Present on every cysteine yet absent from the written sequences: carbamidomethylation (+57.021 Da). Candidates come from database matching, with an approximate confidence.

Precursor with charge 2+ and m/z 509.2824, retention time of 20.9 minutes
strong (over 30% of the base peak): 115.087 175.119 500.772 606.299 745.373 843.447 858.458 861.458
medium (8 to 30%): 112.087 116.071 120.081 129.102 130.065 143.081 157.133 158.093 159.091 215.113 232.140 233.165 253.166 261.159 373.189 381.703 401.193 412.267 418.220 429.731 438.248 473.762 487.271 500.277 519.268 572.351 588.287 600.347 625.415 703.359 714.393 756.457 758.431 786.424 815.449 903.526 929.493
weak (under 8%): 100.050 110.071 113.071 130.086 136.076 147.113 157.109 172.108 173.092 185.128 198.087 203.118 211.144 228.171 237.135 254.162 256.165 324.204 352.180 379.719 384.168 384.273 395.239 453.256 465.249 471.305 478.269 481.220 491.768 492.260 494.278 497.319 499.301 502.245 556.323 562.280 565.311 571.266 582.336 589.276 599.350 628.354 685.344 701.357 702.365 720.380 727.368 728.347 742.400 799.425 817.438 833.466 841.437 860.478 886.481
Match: AAIRSTWGR [99%]
Modified residues: none
Calculated mass: 1016.5516 Da
Precursor error: -1.3 ppm
Matched intensity: 66%
Measured neutral mass: 1016.550 Da
Order not fixed by the main ion series: none
Peak identities: 112.087 [R-NH3 immonium], 115.087 [a2], 143.081 [b2], 157.109 [y1-H2O], 157.133 [int(AI-CO)], 158.093 [y1-NH3], 159.091 [W immonium], 175.119 [y1], 185.128 [int(AI)], 215.113 [y2-NH3], 228.171 [a3], 232.140 [y2], 256.165 [b3], 373.189 [y6-NH3++], 381.703 [y6++], 384.273 [a4], 395.239 [b4-NH3], 401.193 [y3-NH3], 412.267 [b4], 418.220 [y3], 429.731 [y7-NH3++], 438.248 [y7++], 465.249 [y8-NH3++], 471.305 [a5], 473.762 [y8++], 499.301 [b5], 500.277 [parent-H2O++], 500.772 [parent-NH3++], 502.245 [y4-NH3], 519.268 [y4], 572.351 [a6], 582.336 [b6-H2O], 588.287 [y5-H2O], 589.276 [y5-NH3], 600.347 [b6], 606.299 [y5], 745.373 [y6-NH3], 758.431 [a7], 786.424 [b7], 815.449 [a8], 843.447 [b8], 858.458 [y7-NH3], 929.493 [y8-NH3]

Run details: Recorded for this sample: run type: standard. The data were collected using HCD fragmentation. Sample: chemically synthesised peptides.